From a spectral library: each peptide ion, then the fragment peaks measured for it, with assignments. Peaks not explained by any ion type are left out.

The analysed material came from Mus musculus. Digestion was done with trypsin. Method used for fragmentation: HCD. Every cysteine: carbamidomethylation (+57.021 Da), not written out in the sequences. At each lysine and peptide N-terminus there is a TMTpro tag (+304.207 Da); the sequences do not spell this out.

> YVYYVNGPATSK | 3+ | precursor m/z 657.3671
136.076 ... 69 (immonium Y)
141.102 ... 11 (PA-CO internal)
155.081 ... 9 (GP internal)
169.097 ... 11 (PA internal)
172.072 ... 5 (NG internal)
214.118 ... 3 (VN internal)
226.118 ... 8 (GPA internal)
235.144 ... 3 (VY-CO internal)
252.134 ... 5 (PAT-H2O internal)
263.139 ... 3 (VY internal)
269.124 ... 3 (NGP internal)
270.145 ... 3 (PAT internal)
305.215 ... 6 (intact tag)
327.166 ... 4 (GPAT internal)
340.162 ... 3 (NGPA internal)
395.242 ... 9 (y5-H2O++)
404.249 ... 15 (y5++)
432.759 ... 3 (y6++)
440.283 ... 3 (a1)
451.320 ... 41 (y1)
468.278 ... 19 (b1)
520.342 ... 2 (y2-H2O)
538.352 ... 84 (y2)
567.346 ... 38 (b2)
621.386 ... 3 (y3-H2O)
639.399 ... 70 (y3)
692.426 ... 5 (y4-H2O)
702.414 ... 4 (a3)
710.436 ... 22 (y4)
730.409 ... 95 (b3)
789.479 ... 3 (y5-H2O)
807.489 ... 29 (y5)
864.512 ... 14 (y6)
865.477 ... 12 (a4)
893.472 ... 100 (b4)
961.524 ... 8 (y7-NH3)
964.543 ... 3 (a5)
978.552 ... 11 (y7)
992.540 ... 43 (b5)
1078.591 ... 3 (a6)
1106.583 ... 19 (b6)
1145.594 ... 8 (b7-H2O)
1163.604 ... 21 (b7)
Reliability: 99%

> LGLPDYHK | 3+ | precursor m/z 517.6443
136.076 ... 42 (immonium Y)
185.092 ... 3 (PD-CO internal)
213.087 ... 19 (PD internal)
273.135 ... 6 (YH-CO internal)
294.693 ... 69 (y2++)
301.130 ... 17 (YH internal)
305.214 ... 11 (intact tag)
376.225 ... 52 (y3++)
390.304 ... 4 (a1)
418.299 ... 25 (b1)
451.320 ... 81 (y1)
475.321 ... 25 (b2)
482.265 ... 23 (y5++)
511.642 ... 10 (parent-H2O+++)
550.808 ... 7 (b7++)
560.410 ... 13 (a3)
567.318 ... 3 (y7++)
588.375 ... 13 (y2)
588.410 ... 54 (b3)
751.443 ... 9 (y3)
800.484 ... 100 (b5)
866.470 ... 9 (y4)
935.553 ... 9 (a6)
963.543 ... 40 (b6)
Reliability: 99%

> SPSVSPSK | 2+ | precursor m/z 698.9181
185.092 ... 3 (PS internal)
305.215 ... 16 (intact tag)
364.251 ... 13 (a1)
371.192 ... 3 (PSVS internal)
392.246 ... 92 (b1)
451.320 ... 15 (y1)
503.299 ... 5 (y7++)
538.353 ... 5 (y2)
548.337 ... 3 (a3)
558.322 ... 2 (b3-H2O)
576.331 ... 18 (b3)
635.405 ... 80 (y3)
647.405 ... 12 (a4)
657.390 ... 5 (b4-H2O)
675.400 ... 32 (b4)
689.914 ... 19 (parent-H2O++)
704.425 ... 2 (y4-H2O)
722.437 ... 66 (y4)
734.437 ... 4 (a5)
744.420 ... 6 (b5-H2O)
762.432 ... 42 (b5)
821.505 ... 12 (y5)
908.538 ... 6 (y6)
918.523 ... 2 (a7)
946.517 ... 7 (b7)
987.579 ... 4 (y7-H2O)
1005.590 ... 100 (y7)
Reliability: 99%